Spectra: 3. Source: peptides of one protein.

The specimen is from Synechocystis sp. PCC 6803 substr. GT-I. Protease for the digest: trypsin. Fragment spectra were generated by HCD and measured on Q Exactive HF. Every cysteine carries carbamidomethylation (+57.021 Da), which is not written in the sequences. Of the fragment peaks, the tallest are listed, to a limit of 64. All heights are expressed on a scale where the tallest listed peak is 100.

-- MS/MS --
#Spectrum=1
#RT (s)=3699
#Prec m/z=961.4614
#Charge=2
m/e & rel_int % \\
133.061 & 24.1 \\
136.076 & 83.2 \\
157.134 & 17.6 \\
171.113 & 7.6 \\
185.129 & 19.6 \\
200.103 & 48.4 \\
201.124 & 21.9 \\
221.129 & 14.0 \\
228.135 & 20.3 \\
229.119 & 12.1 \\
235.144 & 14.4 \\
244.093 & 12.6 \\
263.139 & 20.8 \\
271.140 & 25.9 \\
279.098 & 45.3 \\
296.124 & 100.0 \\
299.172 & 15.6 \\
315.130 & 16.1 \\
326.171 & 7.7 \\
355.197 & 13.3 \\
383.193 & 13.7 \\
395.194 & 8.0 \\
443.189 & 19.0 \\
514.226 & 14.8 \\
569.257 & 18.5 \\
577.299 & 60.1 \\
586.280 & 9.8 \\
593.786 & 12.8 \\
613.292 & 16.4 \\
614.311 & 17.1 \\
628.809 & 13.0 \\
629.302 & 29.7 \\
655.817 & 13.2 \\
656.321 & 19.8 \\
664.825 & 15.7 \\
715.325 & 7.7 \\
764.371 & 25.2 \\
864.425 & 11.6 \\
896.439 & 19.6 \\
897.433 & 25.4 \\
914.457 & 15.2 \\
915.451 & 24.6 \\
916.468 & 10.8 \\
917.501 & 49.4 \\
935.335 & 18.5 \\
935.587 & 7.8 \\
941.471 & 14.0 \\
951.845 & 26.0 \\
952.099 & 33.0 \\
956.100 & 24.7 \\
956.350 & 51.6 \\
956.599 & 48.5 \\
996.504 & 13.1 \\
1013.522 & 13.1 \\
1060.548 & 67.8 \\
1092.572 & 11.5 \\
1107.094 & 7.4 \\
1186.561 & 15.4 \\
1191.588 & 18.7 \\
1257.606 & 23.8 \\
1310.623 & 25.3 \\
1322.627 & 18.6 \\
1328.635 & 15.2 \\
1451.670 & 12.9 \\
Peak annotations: b2 228.135; b3 299.172; b4-NH3 383.193; y5 577.299; y7 864.425; y9 1060.548; y10 1191.588; y11 1322.627; y12 1451.670
Candidates:
* LNATAEMMPVTWPEFGK 0.99

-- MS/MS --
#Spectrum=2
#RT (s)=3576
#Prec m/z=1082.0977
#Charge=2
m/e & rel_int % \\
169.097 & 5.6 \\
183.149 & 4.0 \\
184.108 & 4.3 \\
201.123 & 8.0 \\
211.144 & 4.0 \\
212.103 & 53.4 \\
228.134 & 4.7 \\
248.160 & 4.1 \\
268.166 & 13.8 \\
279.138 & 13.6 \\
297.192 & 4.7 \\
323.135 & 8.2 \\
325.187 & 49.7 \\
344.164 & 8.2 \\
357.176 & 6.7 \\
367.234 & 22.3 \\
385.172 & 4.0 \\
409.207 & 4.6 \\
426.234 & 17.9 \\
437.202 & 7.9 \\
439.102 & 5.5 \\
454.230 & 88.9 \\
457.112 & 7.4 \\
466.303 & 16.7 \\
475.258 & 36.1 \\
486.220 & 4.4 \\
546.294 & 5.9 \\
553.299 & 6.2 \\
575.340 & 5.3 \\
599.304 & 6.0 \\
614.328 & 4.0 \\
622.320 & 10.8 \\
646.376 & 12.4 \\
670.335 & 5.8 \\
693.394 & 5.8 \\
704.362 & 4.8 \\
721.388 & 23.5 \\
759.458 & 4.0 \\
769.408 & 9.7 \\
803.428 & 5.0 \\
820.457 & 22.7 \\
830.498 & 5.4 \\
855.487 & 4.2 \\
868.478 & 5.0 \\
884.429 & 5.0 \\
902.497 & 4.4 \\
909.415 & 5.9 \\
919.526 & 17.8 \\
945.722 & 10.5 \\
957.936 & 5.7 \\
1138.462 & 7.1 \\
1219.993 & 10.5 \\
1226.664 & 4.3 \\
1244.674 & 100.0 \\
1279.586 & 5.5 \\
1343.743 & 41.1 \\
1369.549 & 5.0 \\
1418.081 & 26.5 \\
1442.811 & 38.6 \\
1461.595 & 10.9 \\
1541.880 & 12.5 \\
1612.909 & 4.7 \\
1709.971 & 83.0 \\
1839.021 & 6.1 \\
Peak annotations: internal PA 169.097; a2 184.108; b2 212.103; internal NL 228.134; y2 248.160; internal PAV 268.166; a3 297.192; b3 325.187; internal NLE 357.176; internal PAVV 367.234; a4 426.234; b4-NH3 437.202; b4 454.230; internal PAVVV 466.303; internal PTSEA 486.220; y5 575.340; internal PTSEAI 599.304; y12-NH3++ 614.328; b6 622.320; y6 646.376; a7 693.394; b7-NH3 704.362; b7 721.388; y7 759.458; b8-NH3 803.428; b8 820.457; y8 830.498; y17++ 855.487; b9-NH3 902.497; b9 919.526; y12-H2O 1226.664; y12 1244.674; y13 1343.743; y14 1442.811; y15 1541.880; y16 1612.909; y17 1709.971; y18 1839.021
Candidates:
* PNLEPAVVVPTSEAIAVDLTK 0.99

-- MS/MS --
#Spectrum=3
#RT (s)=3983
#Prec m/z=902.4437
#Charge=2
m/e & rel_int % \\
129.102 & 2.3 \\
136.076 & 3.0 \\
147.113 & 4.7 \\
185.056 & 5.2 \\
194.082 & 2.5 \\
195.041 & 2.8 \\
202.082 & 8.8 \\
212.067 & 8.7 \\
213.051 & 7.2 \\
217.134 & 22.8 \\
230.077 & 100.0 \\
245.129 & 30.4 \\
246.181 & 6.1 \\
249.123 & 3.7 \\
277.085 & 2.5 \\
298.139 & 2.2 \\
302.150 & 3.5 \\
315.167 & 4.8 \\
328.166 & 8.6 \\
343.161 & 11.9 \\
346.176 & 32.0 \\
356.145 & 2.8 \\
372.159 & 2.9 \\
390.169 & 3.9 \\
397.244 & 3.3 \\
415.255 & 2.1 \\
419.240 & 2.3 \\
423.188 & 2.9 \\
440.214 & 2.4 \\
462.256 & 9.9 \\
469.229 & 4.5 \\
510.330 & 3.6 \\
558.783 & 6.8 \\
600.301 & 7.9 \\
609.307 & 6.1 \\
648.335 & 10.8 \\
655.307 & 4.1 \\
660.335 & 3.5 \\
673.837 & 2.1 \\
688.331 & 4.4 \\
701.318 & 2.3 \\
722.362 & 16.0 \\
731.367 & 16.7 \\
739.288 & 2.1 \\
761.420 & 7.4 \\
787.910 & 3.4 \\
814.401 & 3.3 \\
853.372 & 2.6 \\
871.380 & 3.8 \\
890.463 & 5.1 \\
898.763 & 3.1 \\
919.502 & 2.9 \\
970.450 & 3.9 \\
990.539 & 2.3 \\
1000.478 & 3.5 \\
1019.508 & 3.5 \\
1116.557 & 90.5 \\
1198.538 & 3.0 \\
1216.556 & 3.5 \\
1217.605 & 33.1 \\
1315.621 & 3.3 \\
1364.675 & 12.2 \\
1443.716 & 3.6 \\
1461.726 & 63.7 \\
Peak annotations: y1-H2O 129.102; y1 147.113; a2 202.082; b2-H2O 212.067; b2-NH3 213.051; internal PF-CO 217.134; b2 230.077; internal PF 245.129; y2 246.181; internal FT 249.123; a3 315.167; internal PFT-H2O 328.166; b3 343.161; internal PFT 346.176; internal PEE 356.145; b4-NH3 423.188; b4 440.214; y4 462.256; internal PEEL 469.229; y9++ 558.783; y10-H2O++ 600.301; y10++ 609.307; y5 648.335; internal PEELW 655.307; a6 660.335; y11-H2O++ 673.837; b6 688.331; internal PFTPEE 701.318; y12-H2O++ 722.362; y12++ 731.367; y6 761.420; y13++ 787.910; y7 890.463; y8 1019.508; y9 1116.557; y10 1217.605; y11 1364.675; y12-H2O 1443.716; y12 1461.726
Candidates:
* DNLPFTPEELWSEVK 0.99

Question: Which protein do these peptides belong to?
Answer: Glycine dehydrogenase (decarboxylating) (gcvP, P74416).

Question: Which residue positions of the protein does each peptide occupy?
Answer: PNLEPAVVVPTSEAIAVDLTK (2-22), DNLPFTPEELWSEVK (464-478), LNATAEMMPVTWPEFGK (534-550).

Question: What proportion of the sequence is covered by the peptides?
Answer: 5%, that is 53 of 983 residues.